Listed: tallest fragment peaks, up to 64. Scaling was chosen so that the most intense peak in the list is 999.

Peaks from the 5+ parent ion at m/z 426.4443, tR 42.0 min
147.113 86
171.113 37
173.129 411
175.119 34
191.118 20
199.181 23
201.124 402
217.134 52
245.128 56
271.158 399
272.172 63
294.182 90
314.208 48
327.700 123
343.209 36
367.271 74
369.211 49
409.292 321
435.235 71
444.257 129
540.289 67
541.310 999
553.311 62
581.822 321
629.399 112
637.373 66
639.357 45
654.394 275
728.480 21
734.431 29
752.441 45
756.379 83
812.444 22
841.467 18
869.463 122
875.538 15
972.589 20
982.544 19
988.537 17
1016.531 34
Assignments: 147.113 is y_1, 540.289 is b_5, 629.399 is y_5, 639.357 is b_6, 734.431 is b_7-H2O, 752.441 is b_7, 875.538 is y_7, 972.589 is y_8, 982.544 is b_17-H2O++
Best hit: ARPNTVIFQEPFVPKKEK
Confidence in the match: 90%
Runners-up: none in contention
Modifications: none | Monoisotopic mass: 2127.1841 Da | Error: +0.5 ppm | Intensity explained: 9% | Bonds covered: 7 of 17 | From protein: Targeting protein for Xklp2 (Tpx2, A2APB8) | Organism: Mus musculus

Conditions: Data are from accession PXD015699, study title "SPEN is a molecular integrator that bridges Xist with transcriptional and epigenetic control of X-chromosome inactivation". The origin of the sample is Mus musculus. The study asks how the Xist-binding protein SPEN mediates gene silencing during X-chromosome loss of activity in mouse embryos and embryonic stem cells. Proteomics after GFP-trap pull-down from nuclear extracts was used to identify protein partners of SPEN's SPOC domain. The sample: material: nuclear extract; extract: GFP-trap immunoprecipitate. enzyme=trypsin. Fragment spectra were generated by HCD and measured on Q Exactive HF-X.